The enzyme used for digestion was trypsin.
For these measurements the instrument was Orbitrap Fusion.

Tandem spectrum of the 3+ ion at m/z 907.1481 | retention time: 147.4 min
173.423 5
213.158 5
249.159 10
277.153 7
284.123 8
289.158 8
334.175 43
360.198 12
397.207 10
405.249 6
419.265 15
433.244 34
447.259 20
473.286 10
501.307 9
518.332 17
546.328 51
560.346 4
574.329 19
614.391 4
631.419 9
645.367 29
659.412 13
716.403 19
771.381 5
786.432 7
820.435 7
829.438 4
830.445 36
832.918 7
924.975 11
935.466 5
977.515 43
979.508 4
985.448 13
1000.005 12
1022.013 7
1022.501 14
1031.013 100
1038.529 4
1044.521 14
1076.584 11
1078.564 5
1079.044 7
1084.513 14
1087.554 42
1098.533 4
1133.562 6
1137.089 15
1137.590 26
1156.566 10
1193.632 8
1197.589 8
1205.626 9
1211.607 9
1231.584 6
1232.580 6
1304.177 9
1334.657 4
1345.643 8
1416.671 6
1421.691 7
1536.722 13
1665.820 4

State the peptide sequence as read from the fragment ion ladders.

The precursor appears at m/z 907.1481 with charge 3+; its neutral mass is 2718.422 Da.

y ions in order from the C-terminus, measured from water plus a proton (19.018):
y2 289.158: +270.140 = maybe N + R; order not shown
y3 360.198: +71.040 = A
y4 473.286: +113.088 = L/I
y5 574.329: +101.043 = T
y6 645.367: +71.038 = A
y7 716.403: +71.036 = A
y8 830.445: +114.042 = N
y9 977.515: +147.070 = F
y10 1076.584: +99.069 = V
y11 1205.626: +129.042 = E
y12 1334.657: +129.031 = E
y13 1421.691: +87.034 = S
y14 1536.722: +115.031 = D
Whole peptide (MH+) minus the last y ion: 1182.71 = residues not identified by this step

b ladder, starting at 1.007 for a proton, read from the N-terminus:
b? 334.175: +333.168 = maybe F + W; order not shown
b? 447.259: +113.084 = L/I
b? 546.328: +99.069 = V
b? 659.412: +113.084 = L/I

Between the cleavages of b 659.412 and y 1536.722, by the precursor mass: 524.30 = residues not identified by this step

From these steps alone: {333.168}LVL{524.30}DSEEVFNAATLA{270.140}. Leu and Ile weigh the same, so both are written L.

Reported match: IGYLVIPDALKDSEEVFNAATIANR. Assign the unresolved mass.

333.168 Da is IGY, whose residues add up to 333.169.
524.30 Da is PDALK, whose residues add up to 524.296.
270.140 Da is NR, whose residues add up to 270.144.
Its calculated mass is 2718.423 Da, and the precursor gives 2718.422.

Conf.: almost certain
Explained peaks: 289.158 y2, 360.198 y3, 473.286 y4, 574.329 y5, 645.367 y6, 716.403 y7, 830.445 y8, 977.515 y9, 1076.584 y10, 1205.626 y11, 1334.657 y12, 1421.691 y13, 1536.722 y14, 832.918 y15^2, 924.975 y17^2, 1031.013 y19^2, 1087.554 y20^2, 1137.089 y21^2, 1193.632 y22^2, 334.175 b3, 447.259 b4, 546.328 b5, 659.412 b6, 1022.013 y19-H2O^2, 1022.501 y19-NH3^2, 1079.044 y20-NH3^2, 419.265 a4, 518.332 a5, 631.419 a6, 213.158 int. LV, 249.159 int. YL-CO, 277.153 int. YL, 284.123 int. PDA, 397.207 int. IPDA, 433.244 int. GYLV, 1137.590 y21^2 M+1